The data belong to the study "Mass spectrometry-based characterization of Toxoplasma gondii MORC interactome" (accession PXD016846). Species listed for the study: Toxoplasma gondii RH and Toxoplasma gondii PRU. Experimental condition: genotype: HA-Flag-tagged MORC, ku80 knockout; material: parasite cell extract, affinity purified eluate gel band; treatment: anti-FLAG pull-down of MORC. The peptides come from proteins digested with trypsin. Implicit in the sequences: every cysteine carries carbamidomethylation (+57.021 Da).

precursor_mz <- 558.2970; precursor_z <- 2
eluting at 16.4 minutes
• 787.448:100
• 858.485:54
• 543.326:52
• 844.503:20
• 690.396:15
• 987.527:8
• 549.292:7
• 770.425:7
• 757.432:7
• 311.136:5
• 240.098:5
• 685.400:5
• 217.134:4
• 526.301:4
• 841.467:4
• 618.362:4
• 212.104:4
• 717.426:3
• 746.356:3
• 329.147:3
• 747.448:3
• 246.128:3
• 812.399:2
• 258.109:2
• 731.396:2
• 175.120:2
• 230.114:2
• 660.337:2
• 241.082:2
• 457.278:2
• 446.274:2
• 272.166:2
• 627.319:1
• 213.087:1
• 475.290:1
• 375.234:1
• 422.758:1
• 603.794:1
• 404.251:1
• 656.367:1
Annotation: {"175.120": "y1 +R", "375.234": "y3 +SI", "446.274": "y4 +A", "543.326": "y5 +P", "272.166": "y5^2", "690.396": "y6 +F", "787.448": "y7 +P", "858.485": "y8 +A", "987.527": "y9 +E", "258.109": "b2 +QE", "329.147": "b3 +A", "526.301": "y5-NH3", "770.425": "y7-NH3", "841.467": "y8-NH3", "240.098": "b2-H2O", "241.082": "b2-NH3", "311.136": "b3-H2O", "230.114": "a2", "549.292": "parent-H2O^2"}
Putative peptide: QEAPFPASIR (confidence 99%)
Formula: C50H78N14O15 | From protein: AP2 domain transcription factor AP2VIIa-9 (BN1205_089180, V4ZG38) | Position in protein: 573-582 | Organism: Toxoplasma gondii | Neutral mass: 1114.579 Da | Residues whose order the peaks leave open: S8-I9